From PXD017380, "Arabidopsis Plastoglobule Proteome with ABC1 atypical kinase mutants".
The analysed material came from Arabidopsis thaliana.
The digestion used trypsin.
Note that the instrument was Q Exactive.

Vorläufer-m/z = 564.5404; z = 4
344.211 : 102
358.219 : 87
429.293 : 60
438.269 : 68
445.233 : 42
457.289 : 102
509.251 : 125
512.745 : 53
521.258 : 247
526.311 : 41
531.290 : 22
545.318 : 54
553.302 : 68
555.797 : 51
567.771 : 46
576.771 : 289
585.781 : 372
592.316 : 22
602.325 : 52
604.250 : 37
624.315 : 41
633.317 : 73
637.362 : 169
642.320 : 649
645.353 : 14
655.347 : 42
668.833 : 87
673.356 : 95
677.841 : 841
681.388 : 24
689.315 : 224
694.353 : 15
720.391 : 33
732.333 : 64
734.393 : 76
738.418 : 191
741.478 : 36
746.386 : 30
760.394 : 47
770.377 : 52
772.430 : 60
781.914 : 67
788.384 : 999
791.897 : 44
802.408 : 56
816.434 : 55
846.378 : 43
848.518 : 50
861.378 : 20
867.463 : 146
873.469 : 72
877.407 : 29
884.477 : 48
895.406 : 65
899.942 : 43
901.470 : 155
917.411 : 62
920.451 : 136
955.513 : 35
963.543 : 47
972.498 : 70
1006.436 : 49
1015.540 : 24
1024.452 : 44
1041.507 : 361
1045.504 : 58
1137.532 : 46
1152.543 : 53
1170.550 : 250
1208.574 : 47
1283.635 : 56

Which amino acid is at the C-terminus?
That is lysine (K).

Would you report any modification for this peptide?
Yes, as follows: propionamide on C12.

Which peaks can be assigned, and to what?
{"788.384": "b7", "677.841": "y11^2+", "642.320": "y10^2+", "585.781": "y9^2+", "1041.507": "y8", "576.771": "y9-18^2+", "1170.550": "y9", "521.258": "y8^2+", "689.315": "internal PFISED", "738.418": "y6", "901.470": "b8", "867.463": "y7", "457.289": "b4", "673.356": "b6", "668.833": "y11-18^2+", "734.393": "y12^2+", "633.317": "y10-18^2+", "972.498": "b9", "553.302": "y4", "438.269": "y3", "1283.635": "y10", "1152.543": "y9-18", "512.745": "y8-17^2+", "770.377": "b7-18", "760.394": "a7", "791.897": "y13^2+", "899.942": "y15^2+", "655.347": "b6-18", "526.311": "b5-18", "681.388": "y5"}

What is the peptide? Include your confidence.
VPFISEDIALEC[Propionamide]EGKDKYK
Chance of being right: 90%

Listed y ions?
y3, y4, y5, y6, y7, y8, y9, y10, y11, y12, y13 and y15.

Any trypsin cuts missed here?
n = 2; after K15 and K17.

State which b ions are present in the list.
b4, b6, b7, b8 and b9.